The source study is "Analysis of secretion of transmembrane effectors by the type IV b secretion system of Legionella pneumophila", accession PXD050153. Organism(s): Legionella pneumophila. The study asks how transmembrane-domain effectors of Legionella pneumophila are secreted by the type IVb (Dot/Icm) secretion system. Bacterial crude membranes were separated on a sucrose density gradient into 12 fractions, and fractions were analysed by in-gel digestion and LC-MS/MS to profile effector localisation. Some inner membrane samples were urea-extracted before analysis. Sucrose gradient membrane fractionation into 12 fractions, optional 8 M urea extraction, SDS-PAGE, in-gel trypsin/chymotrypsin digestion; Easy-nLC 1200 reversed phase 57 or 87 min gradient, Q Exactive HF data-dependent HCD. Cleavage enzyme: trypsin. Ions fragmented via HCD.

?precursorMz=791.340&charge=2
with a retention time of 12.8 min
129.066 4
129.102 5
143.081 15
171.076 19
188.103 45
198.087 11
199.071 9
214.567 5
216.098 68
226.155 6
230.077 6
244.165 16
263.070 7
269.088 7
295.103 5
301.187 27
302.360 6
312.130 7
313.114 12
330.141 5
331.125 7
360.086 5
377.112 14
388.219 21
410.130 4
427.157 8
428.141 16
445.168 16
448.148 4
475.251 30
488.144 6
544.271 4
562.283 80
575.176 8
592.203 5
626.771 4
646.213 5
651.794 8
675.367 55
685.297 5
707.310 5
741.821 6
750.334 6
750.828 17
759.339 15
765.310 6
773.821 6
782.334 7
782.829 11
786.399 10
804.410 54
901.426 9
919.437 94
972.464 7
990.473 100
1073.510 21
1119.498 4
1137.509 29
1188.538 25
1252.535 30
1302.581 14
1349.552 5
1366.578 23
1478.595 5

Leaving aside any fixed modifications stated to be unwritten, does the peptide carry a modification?
Yes, specifically oxidation on M5.

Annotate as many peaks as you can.
m/z 990.473: y10
m/z 919.437: y9
m/z 562.283: y6
m/z 216.098: b2
m/z 675.367: y7
m/z 804.410: y8
m/z 188.103: a2
m/z 1252.535: y12
m/z 475.251: y5
m/z 1137.509: y11
m/z 301.187: y3
m/z 1188.538: y12-CH4SO
m/z 1366.578: y13
m/z 1073.510: y11-CH4SO
m/z 388.219: y4
m/z 244.165: y2
m/z 428.141: b4-NH3
m/z 445.168: b4
m/z 759.339: precursor-CH4SO(2+)
m/z 1302.581: y13-CH4SO
m/z 377.112: int NDM(ox)
m/z 313.114: b3-NH3
m/z 198.087: b2-H2O
m/z 782.829: precursor-NH3(2+)
m/z 786.399: y8-H2O
m/z 199.071: b2-NH3
m/z 901.426: y9-H2O
m/z 427.157: b4-H2O
m/z 575.176: b5-NH3
m/z 263.070: int DM(ox)
m/z 782.334: precursor-H2O(2+)
m/z 972.464: y10-H2O
m/z 331.125: int TND
m/z 312.130: b3-H2O
m/z 230.077: int ND
m/z 226.155: y2-H2O
m/z 646.213: b6-NH3
m/z 592.203: b5
m/z 129.102: y1-H2O
m/z 1349.552: y13-NH3
m/z 330.141: b3
m/z 448.148: int NDM(ox)A
m/z 1119.498: y11-H2O
m/z 626.771: y12(2+)
m/z 544.271: y6-H2O

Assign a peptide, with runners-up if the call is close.
NTNDM(ox)ADELSSSGPK
Match probability: 99%

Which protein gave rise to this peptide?
Lpg1148 family Dot/Icm T4SS effector (JBK99_15060, A0AAN5Q4B3), residues 488 to 502 (not unique: other genes encoding it, 1).

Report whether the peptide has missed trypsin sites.
There are none.

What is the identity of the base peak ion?
m/z 990.473 is labelled y10, which refers to the last 10 residues (ADELSSSGPK), charge 1+.